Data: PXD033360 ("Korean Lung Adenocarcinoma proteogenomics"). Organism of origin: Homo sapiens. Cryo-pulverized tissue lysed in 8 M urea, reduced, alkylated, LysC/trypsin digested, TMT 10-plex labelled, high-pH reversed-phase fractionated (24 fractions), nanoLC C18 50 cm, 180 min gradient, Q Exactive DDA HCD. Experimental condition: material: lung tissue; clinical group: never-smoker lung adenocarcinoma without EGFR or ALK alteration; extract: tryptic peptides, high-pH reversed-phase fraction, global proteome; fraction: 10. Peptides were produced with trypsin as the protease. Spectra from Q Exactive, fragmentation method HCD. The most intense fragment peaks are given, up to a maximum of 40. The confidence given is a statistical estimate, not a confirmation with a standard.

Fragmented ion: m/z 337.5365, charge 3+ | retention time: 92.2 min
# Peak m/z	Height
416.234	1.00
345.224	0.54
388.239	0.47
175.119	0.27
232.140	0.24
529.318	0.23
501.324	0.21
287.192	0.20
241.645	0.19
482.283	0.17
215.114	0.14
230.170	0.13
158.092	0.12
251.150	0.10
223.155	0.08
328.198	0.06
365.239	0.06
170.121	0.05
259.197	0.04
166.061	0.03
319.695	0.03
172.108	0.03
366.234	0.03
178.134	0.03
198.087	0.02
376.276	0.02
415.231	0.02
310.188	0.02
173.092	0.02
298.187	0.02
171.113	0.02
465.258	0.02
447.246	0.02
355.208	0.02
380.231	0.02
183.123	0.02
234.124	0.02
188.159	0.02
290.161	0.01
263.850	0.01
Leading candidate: (tmt)-GEIHLGR (high, 99%)
PTMs: a TMT 6/10/11-plex tag on the N-terminus; Formula: C41[13C]4H76N13[15N]O12; Monoisotopic mass: 1009.5872 Da; Bond coverage: 6 of 6; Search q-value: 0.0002; Protein's organism: Homo sapiens; Neutral mass: 1009.588 Da
Ions assigned: y1-NH3 158.092 | internal LG 171.113 | y1 175.119 | y2-NH3 215.114 | internal IH-CO 223.155 | intact tag 230.170 | y2 232.140 | y4++ 241.645 | internal IH 251.150 | a1 259.197 | b1 287.192 | y5++ 298.187 | y3-NH3 328.198 | y3 345.224 | a2 388.239 | b2 416.234 | y4-NH3 465.258 | y4 482.283 | a3 501.324 | b3 529.318